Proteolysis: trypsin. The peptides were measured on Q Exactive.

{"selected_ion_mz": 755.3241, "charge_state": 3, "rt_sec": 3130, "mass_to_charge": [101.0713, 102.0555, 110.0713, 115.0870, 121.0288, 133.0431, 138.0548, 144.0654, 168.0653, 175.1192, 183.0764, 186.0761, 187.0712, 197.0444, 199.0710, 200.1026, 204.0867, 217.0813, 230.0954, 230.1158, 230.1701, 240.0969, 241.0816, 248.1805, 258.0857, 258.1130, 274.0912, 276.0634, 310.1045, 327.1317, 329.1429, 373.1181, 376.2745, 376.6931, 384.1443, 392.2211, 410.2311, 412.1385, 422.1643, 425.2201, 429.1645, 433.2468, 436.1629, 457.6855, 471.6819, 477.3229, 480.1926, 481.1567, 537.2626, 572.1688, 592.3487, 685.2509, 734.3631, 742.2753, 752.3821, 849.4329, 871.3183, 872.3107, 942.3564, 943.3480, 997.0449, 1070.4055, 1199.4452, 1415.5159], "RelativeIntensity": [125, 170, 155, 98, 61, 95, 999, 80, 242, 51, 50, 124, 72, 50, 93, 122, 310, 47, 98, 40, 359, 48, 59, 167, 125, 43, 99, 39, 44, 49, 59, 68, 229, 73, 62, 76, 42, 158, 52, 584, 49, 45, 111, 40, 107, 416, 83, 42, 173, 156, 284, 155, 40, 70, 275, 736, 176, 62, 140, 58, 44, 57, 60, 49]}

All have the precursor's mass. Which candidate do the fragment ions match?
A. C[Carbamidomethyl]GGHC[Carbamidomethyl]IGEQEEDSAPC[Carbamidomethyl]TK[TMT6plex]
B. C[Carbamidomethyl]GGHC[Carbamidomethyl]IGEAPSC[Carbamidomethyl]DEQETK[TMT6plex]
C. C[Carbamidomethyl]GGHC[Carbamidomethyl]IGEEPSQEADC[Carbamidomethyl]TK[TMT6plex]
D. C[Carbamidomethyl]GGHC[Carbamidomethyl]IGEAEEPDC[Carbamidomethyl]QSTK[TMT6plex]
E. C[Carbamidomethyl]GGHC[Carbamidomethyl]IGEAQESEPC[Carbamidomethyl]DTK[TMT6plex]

Select E (C[Carbamidomethyl]GGHC[Carbamidomethyl]IGEAQESEPC[Carbamidomethyl]DTK[TMT6plex]). Tally of matched b and y ions: 8 for A, 10 for B, 10 for C, 10 for D and 18 for E.

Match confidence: 99%
Peak labels: 849.4329 y5; 425.2201 y5(2+); 477.3229 y2; 230.1701 intact tag; 592.3487 y3; 752.3821 y4; 376.2745 y1; 871.3183 b8; 102.0555 Imm-E; 412.1385 b4; 572.1688 b5; 110.0713 Imm-H; 685.2509 b6; 942.3564 b9; 101.0713 Imm-Q; 200.1026 int AQ; 436.1629 b8(2+); 471.6819 b9(2+); 133.0431 a1; 199.0710 int ES-H2O; 376.6931 y4(2+); 187.0712 int GE; 742.2753 b7; 373.1181 int PC[Carbamidomethyl]D; 384.1443 a4; 1199.4452 b11; 329.1429 int EAQ; 1070.4055 b10; 1415.5159 b13; 217.0813 int ES; 734.3631 y4-H2O; 276.0634 int C[Carbamidomethyl]D